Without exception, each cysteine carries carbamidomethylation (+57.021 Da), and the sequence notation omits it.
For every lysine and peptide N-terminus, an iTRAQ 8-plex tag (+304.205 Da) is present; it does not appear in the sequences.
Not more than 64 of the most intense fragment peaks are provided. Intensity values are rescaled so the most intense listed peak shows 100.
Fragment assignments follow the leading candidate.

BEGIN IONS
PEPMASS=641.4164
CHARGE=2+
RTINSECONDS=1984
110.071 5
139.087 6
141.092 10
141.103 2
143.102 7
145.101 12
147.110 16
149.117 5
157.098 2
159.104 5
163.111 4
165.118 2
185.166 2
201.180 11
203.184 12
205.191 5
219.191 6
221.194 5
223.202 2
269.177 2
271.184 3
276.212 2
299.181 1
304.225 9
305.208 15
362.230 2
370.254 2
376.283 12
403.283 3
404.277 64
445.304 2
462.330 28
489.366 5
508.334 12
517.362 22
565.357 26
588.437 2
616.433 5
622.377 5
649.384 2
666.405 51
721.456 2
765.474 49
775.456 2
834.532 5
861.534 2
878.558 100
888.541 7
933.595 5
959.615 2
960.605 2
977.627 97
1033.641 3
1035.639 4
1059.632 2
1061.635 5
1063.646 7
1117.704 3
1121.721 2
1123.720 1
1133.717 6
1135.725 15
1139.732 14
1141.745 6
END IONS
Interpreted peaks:
- 157.098: internal VG
- 305.208: tag ion
- 376.283: a1
- 404.277: b1
- 489.366: a2
- 517.362: b2
- 588.437: a3
- 616.433: b3
- 649.384: y4-17
- 666.405: y4
- 765.474: y5
- 861.534: y6-17
- 878.558: y6
Proposed peptide: VLVGGTK [65%]

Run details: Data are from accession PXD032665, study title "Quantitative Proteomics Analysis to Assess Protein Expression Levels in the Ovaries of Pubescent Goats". Sampled organism(s): Capra hircus. Conditions of this sample: strain: Anhui white goat; material: ovary; itraq mix: prepubertal and pubertal ovaries. The digesting enzyme was trypsin. Source instrument: Q Exactive HF.